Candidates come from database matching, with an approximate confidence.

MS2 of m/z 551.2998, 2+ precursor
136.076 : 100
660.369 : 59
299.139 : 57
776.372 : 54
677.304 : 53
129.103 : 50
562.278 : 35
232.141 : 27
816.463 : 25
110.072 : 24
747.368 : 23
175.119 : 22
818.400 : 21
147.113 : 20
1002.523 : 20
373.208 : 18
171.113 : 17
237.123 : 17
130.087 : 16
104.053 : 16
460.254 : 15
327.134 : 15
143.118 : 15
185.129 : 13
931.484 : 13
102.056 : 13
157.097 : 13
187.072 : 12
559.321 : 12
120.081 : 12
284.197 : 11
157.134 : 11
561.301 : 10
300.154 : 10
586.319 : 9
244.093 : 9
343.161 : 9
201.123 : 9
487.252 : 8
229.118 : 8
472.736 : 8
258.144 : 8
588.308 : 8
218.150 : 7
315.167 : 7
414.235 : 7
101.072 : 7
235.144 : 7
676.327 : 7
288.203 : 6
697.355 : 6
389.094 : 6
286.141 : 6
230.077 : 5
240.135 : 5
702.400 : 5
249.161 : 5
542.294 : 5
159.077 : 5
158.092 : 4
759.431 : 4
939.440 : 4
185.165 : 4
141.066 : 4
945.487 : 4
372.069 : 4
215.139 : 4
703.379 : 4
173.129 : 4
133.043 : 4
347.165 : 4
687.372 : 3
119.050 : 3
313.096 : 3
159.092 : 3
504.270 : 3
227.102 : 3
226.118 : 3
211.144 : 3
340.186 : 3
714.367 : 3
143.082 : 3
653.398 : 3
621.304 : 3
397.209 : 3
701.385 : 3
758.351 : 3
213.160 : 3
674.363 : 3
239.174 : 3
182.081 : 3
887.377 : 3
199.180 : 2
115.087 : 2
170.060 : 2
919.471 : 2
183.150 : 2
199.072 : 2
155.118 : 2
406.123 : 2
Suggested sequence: VGEGVTVIDGR
Match probability: 99%
Calculated mass: 1100.5826 Da | Mass error: +2.2 ppm | Intensity explained: 27% | Neutral mass: 1100.585 Da | Order not fixed by the main ion series: none
Peak assignments:
mz,ion
175.119,y1
232.141,y2
347.165,y3
460.254,y4
559.321,y5
660.369,y6
759.431,y7
816.463,y8
1002.523,y10
157.097,b2
286.141,b3
343.161,b4
158.092,y1-NH3
129.103,a2
258.144,a3
315.167,a4
542.294,p-H2O++
244.093,int. GEG
102.056,imm. E

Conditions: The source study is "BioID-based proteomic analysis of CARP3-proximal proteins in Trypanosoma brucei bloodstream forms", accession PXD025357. Species: Trypanosoma brucei. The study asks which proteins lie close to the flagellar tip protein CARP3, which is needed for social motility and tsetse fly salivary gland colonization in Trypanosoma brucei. Conditions of this sample: material: cells; time: bloodstream form. Cleavage enzyme: trypsin. Instrument for these spectra: Q Exactive. These are deconvoluted peaks, so an ion of higher charge, the precursor included, can appear at its 1+ m/z.